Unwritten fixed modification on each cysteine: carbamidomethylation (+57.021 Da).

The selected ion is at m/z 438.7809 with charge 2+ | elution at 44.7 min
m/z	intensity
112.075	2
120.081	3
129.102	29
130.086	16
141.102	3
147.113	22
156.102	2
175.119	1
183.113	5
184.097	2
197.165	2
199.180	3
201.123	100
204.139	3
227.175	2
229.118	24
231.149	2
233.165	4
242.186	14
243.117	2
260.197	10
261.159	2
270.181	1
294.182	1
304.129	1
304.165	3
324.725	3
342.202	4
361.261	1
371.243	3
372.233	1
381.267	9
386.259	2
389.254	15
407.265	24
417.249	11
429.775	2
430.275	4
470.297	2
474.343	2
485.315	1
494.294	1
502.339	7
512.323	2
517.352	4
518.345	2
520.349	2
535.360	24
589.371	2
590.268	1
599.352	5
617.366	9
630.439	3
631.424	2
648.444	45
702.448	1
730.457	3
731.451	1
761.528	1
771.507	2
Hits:
1. DLLKFLK (prob. 0.99)
Molecular formula: C43H73N9O10
Calculated monoisotopic mass: 875.5480 Da
Error: -0.9 ppm
Matched intensity: 84%
Cleavages seen: 6 of 6
Residues the ladder does not order: none
Labelled peaks:
112.075	2	none
120.081	3	immonium F
129.102	29	y1-H2O
130.086	16	y1-NH3
141.102	3	none
147.113	22	y1
156.102	2	none
175.119	1	none
183.113	5	none
184.097	2	none
197.165	2	none
199.180	3	internal LL-CO
201.123	100	a2
204.139	3	none
227.175	2	internal LL
229.118	24	b2
231.149	2	none
233.165	4	internal FL-CO
242.186	14	y2-H2O
243.117	2	none
260.197	10	y2
261.159	2	internal FL
270.181	1	none
294.182	1	none
304.129	1	none
304.165	3	none
324.725	3	y5 2+
342.202	4	b3
361.261	1	none
371.243	3	none
372.233	1	none
381.267	9	y6 2+
386.259	2	none
389.254	15	y3-H2O
407.265	24	y3
417.249	11	none
429.775	2	precursor-H2O 2+
430.275	4	none
470.297	2	b4
474.343	2	none
485.315	1	none
494.294	1	none
502.339	7	internal LLKF
512.323	2	none
517.352	4	y4-H2O
518.345	2	none
520.349	2	none
535.360	24	y4
589.371	2	a5
590.268	1	none
599.352	5	b5-H2O
617.366	9	b5
630.439	3	none
631.424	2	y5-NH3
648.444	45	y5
702.448	1	none
730.457	3	b6
731.451	1	none
761.528	1	y6
771.507	2	none

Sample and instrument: Conditions of this sample: run type: standard. Method used for fragmentation: HCD. Material: synthetic peptides.